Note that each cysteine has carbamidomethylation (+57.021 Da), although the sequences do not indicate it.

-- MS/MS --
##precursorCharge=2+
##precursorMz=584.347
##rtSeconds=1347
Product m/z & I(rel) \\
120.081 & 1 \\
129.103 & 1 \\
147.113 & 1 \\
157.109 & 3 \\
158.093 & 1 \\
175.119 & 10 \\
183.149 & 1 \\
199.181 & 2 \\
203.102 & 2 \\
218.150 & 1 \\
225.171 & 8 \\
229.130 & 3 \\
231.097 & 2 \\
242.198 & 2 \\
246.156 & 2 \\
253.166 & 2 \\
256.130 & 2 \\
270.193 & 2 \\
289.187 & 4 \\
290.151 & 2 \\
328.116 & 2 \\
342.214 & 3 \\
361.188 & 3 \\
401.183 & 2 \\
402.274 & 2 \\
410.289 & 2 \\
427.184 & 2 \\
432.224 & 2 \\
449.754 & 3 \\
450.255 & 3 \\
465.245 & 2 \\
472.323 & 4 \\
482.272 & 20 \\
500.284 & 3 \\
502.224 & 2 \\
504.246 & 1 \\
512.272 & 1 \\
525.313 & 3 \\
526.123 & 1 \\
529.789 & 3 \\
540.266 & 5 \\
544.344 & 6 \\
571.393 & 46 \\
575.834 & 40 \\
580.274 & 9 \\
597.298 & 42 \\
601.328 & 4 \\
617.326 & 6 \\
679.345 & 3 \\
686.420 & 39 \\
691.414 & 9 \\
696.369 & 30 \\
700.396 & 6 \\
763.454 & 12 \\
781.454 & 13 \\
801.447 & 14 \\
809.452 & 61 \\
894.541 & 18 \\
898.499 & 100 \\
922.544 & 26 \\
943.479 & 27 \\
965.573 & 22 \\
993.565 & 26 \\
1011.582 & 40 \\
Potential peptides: {"RLPDDVLIAR": "confident"}
Monoisotopic mass: 1166.6772 Da
Share of listed intensity explained: 83%
Bond coverage: 9 of 9
Protein: Cytochrome b-c1 complex subunit 7 (PPAR00522_LOCUS2184, A0A6U0U149)
Observed mass: 1166.679 Da
Assignments:
* 175.12 = y1+
* 246.16 = y2+
* 472.32 = y4+
* 571.39 = y5+
* 686.42 = y6+
* 801.45 = y7+
* 898.50 = y8+
* 449.75 = y8++
* 1011.58 = y9+
* 270.19 = b2+
* 482.27 = b4+
* 597.30 = b5+
* 696.37 = b6+
* 809.45 = b7+
* 922.54 = b8+
* 993.57 = b9+
* 157.11 = y1-H2O+
* 158.09 = y1-NH3+
* 229.13 = y2-NH3+
* 342.21 = y3-NH3+
* 253.17 = b2-NH3+
* 465.25 = b4-NH3+
* 580.27 = b5-NH3+
* 290.15 = b5-H2O++
* 679.35 = b6-NH3+
* 242.20 = a2+
* 781.45 = a7+
* 894.54 = a8+
* 965.57 = a9+
* 575.83 = p-NH3++
* 328.12 = int PDD
* 427.18 = int PDDV
* 540.27 = int PDDVL
* 450.26 = y8++ isotope

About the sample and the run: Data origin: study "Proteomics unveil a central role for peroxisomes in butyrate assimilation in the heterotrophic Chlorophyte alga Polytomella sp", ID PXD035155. Taxonomy: Polytomella sp. SAG 198.80. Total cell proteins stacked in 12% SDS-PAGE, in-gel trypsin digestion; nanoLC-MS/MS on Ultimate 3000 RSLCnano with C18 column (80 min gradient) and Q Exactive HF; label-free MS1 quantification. Conditions of this sample: strain: SAG 198.80; material: cells; medium: HAP medium with acetate (1 gC/L); time: exponential growth phase. Proteins were digested with trypsin. The instrument used was Q Exactive HF.